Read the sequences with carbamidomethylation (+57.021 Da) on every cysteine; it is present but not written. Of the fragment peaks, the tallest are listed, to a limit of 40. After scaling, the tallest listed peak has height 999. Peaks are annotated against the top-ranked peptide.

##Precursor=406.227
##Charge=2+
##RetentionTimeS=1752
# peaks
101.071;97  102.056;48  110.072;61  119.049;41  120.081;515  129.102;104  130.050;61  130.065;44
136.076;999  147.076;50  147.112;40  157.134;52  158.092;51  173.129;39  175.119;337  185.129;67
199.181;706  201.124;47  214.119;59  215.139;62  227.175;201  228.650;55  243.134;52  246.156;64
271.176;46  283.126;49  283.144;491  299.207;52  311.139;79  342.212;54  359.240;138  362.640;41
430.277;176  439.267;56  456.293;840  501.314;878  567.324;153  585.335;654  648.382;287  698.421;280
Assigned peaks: imm(F) = 120.08, imm(Y) = 136.08, internal AI-CO = 157.13, y1-NH3 = 158.09, y1 = 175.12, internal AI = 185.13, internal AAA = 214.12, y2-NH3 = 271.18, a2 = 283.14, b2 = 311.14, y3-NH3 = 342.21, y3 = 359.24, y4 = 430.28, y5 = 501.31, y6 = 648.38
Peptide: YFAAAIR [firm]
Monoisotopic mass: 810.4388 Da
Bonds covered: 5 of 6
Source protein: Probable aldehyde dehydrogenase (Rv0458, P9WNY1)
Neutral mass: 810.439 Da

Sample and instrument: The study covers Homo sapiens and Mycobacterium tuberculosis H37Rv. Proof-of-concept study testing whether pulmonary tuberculosis can be diagnosed from exhaled breath condensate (EBC) by detecting Mycobacterium tuberculosis lipids, lipoarabinomannan and proteins. Label-free proteomics compared individual EBCs from smear-positive adult TB patients and culture- or smear-positive children with healthy adults, healthy children and adults with bacterial pneumonia, and followed some children during anti-TB treatment. Conditions of this sample: material: exhaled breath condensate; extract: total protein, trypsin digest. Proteolytic enzyme: trypsin. Mass spectrometer: Q Exactive HF-X.